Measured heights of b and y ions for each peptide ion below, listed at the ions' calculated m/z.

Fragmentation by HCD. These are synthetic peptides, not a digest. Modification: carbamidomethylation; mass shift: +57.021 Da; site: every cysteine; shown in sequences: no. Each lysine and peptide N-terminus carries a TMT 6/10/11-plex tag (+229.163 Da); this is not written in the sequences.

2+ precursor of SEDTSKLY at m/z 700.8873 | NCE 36
317.202 17 b1
446.245 24 b2
553.808 41 b6(2+)
561.272 100 b3
610.350 37 b7(2+)
652.423 11 y3
662.319 18 b4
739.455 11 y4
749.352 19 b5
840.503 63 y5
955.530 19 y6
1084.572 19 y7

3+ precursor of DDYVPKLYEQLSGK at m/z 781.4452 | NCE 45
345.197 24 b1
376.276 11 y1
433.297 14 y2
460.224 100 b2
520.329 22 y3
588.837 11 b6(2+)
623.287 49 b3
633.413 8 y4
645.379 5 b7(2+)
722.356 25 b4
726.911 4 b8(2+)
761.472 5 y5
762.464 2 y9(2+)
791.432 3 b9(2+)
810.990 3 y10(2+)
819.409 1 b5
855.461 2 b10(2+)
860.524 5 y11(2+)
890.514 3 y6
1053.578 4 y7
1166.662 3 y8
1176.667 2 b6

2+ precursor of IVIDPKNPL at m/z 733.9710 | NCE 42
229.155 10 y2
343.254 80 b1
442.323 61 b2
555.407 19 b3
562.876 8 b6(2+)
619.897 14 b7(2+)
668.424 2 b8(2+)
670.434 100 b4
700.456 7 y4
767.486 2 b5
797.508 73 y5
912.535 5 y6
1025.619 2 y7
1124.688 3 y8

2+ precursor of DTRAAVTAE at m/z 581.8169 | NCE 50
148.060 80 y1
219.098 42 y2
320.145 3 y3
337.195 27 b4(2+)
345.197 100 b1
372.714 35 b5(2+)
422.248 10 b6(2+)
446.245 33 b2
472.772 5 b7(2+)
602.346 7 b3
673.383 8 b4
717.389 7 y7
744.420 10 b5
818.437 65 y8

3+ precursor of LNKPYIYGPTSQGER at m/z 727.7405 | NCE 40
175.119 72 y1
181.095 8 y3(2+)
245.124 1 y4(2+)
304.162 5 y2
343.254 48 b1
361.183 14 y3
387.691 2 y7(2+)
407.781 58 b3(2+)
456.308 14 b4(2+)
457.297 50 b2
489.242 12 y4
537.839 100 b5(2+)
576.274 19 y5
594.381 52 b6(2+)
675.913 21 b7(2+)
677.321 12 y6
704.424 35 b8(2+)
774.374 28 y7
803.474 3 b10(2+)
814.555 13 b3
831.396 59 y8
846.990 2 b11(2+)
862.962 5 y13(2+)
911.019 1 b12(2+)
919.984 6 y14(2+)
994.459 58 y9
1074.671 8 b5
1107.543 17 y10
1187.755 4 b6
1270.606 9 y11
1367.659 48 y12

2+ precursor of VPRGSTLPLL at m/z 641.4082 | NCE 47
132.102 8 y1
245.186 28 y2
329.239 100 b1
342.239 20 y3
363.727 7 b5(2+)
414.250 35 b6(2+)
426.291 2 b2
455.323 2 y4
470.793 17 b7(2+)
519.319 21 b8(2+)
575.861 2 b9(2+)
582.393 7 b3
639.414 2 b4
726.446 6 b5
827.494 21 b6
940.578 13 b7
953.578 11 y9

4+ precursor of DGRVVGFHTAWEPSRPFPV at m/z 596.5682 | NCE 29
118.086 1 y1
215.139 22 y2
279.664 3 b3(2+)
345.197 10 b1
366.540 13 b8(3+)
400.227 56 y7(2+)
423.902 26 b10(3+)
480.777 13 b7(2+)
485.928 20 b11(3+)
528.942 64 b12(3+)
543.272 6 y14(3+)
549.306 26 b8(2+)
557.788 2 y9(2+)
558.320 4 b3
599.830 17 b9(2+)
635.349 64 b10(2+)
642.338 3 b15(3+)
674.688 3 b16(3+)
702.393 5 y6
723.711 28 b17(3+)
728.388 23 b11(2+)
792.910 22 b12(2+)
799.446 100 y7
928.489 18 y8
1114.568 24 y9
1185.605 5 y10

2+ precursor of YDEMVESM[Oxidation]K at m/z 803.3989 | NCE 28
376.276 33 y1
393.234 46 b1
508.260 100 b2
523.311 8 y2
610.343 27 y3
637.303 47 b3
739.386 18 y4
768.344 38 b4
838.454 15 y5
867.412 40 b5
969.495 14 y6
996.455 35 b6
1083.487 8 b7
1098.537 22 y7
1213.564 10 y8

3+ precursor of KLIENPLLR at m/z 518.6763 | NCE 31
175.119 33 y1
288.203 2 y2
294.218 12 b1(2+)
350.760 12 b2(2+)
407.302 20 b3(2+)
471.823 19 b4(2+)
498.340 10 y4
528.845 100 b5(2+)
577.371 23 b6(2+)
587.428 2 b1
612.383 15 y5
633.913 60 b7(2+)
690.455 22 b8(2+)
741.425 22 y6
854.509 10 y7
967.594 12 y8
1056.682 4 b5

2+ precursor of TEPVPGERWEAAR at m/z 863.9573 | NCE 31
175.119 38 y1
246.156 3 y2
317.193 35 y3
331.218 17 b1
460.260 61 b2
536.270 6 y9(2+)
548.303 6 b8(2+)
557.313 6 b3
632.315 14 y5
634.331 80 y11(2+)
656.382 31 b4
698.852 8 y12(2+)
705.864 7 b10(2+)
776.901 17 b12(2+)
788.416 18 y6
810.456 100 b6
939.498 16 b7
1071.533 18 y9
1095.600 5 b8
1267.654 37 y11
1396.697 4 y12
1410.721 22 b10
1552.796 21 b12

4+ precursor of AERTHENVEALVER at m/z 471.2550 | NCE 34
175.119 23 y1
202.119 2 y3(2+)
258.661 3 y4(2+)
275.491 1 b5(3+)
304.162 20 y2
318.505 8 b6(3+)
344.203 1 b4(2+)
356.519 46 b7(3+)
389.542 6 b8(3+)
403.230 47 y3
412.732 19 b5(2+)
430.250 1 b2
432.556 4 b9(3+)
432.890 3 y11(3+)
456.235 1 b10(3+)
477.254 23 b6(2+)
516.314 25 y4
534.275 100 b7(2+)
583.809 23 b8(2+)
587.351 37 y5
648.331 33 b9(2+)
648.831 20 y11(2+)
683.849 17 b10(2+)
716.394 9 y6
740.391 1 b11(2+)

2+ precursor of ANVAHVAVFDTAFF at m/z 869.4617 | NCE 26
166.086 3 y1
313.155 15 y2
446.764 57 b7(2+)
496.298 87 b8(2+)
514.319 4 b3
569.832 28 b9(2+)
585.356 12 b4
627.346 74 b10(2+)
677.869 62 b11(2+)
713.388 100 b12(2+)
722.415 18 b5
747.335 7 y6
786.922 38 b13(2+)
821.483 25 b6
892.520 19 b7
991.589 21 b8
1253.684 4 b10

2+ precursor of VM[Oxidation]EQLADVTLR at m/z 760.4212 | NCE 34
175.119 45 y1
288.203 7 y2
329.239 41 b1
389.251 7 y3
476.274 5 b2
488.319 100 y4
603.346 6 y5
605.317 6 b3
674.383 6 y6
733.375 8 b4
787.467 6 y7
846.459 5 b5
915.526 11 y8
917.496 4 b6
1032.523 16 b7
1044.568 7 y9
1131.592 4 b8
1191.604 3 y10
1345.724 3 b10